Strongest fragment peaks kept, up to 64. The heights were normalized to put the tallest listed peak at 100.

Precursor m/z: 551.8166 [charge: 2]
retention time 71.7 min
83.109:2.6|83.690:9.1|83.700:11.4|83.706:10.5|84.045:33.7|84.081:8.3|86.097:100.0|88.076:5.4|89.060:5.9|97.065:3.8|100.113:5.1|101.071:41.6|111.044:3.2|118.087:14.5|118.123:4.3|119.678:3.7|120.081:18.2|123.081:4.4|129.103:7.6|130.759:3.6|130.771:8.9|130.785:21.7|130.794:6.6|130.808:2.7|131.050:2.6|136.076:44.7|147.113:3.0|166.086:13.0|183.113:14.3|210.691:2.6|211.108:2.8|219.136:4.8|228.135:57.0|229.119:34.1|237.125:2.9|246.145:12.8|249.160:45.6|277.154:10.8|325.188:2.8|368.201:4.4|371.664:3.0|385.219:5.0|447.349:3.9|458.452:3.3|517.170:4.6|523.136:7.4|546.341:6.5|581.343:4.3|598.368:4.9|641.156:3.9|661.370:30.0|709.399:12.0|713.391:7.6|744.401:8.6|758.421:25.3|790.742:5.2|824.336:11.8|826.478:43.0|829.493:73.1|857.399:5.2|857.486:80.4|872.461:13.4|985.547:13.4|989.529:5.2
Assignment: IYLRDPVQV (prob. 99%)
Modifications: none; Monoisotopic mass: 1101.6182 Da; Backbone bonds with an ion: 8 of 8; Protein's organism: Homo sapiens
Fragment annotation:
86.097  imm. L/I
857.486  b7
829.493  a7
228.135  y2-H2O
249.160  a2
136.076  imm. Y
826.478  y7
101.071  imm. Q
229.119  y2-NH3
84.045  imm. Q-NH3
661.370  b5
758.421  b6
118.087  y1
985.547  b8
246.145  y2
277.154  b2
713.391  y6
546.341  b4
989.529  y8
385.219  internal LRD
325.188  internal PVQ

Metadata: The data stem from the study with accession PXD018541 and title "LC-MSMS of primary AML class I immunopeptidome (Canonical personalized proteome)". Material from Homo sapiens was analysed. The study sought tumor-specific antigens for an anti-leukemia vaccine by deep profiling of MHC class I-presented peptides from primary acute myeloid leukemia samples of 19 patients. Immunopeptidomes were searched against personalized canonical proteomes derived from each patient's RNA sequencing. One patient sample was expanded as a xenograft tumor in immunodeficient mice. Conditions of this sample: material: leukemic blasts; clinical group: acute myeloid leukemia; extract: MHC class I peptides. Protease digestion: not performed. The mass spectrometer used for acquisition was Q Exactive HF.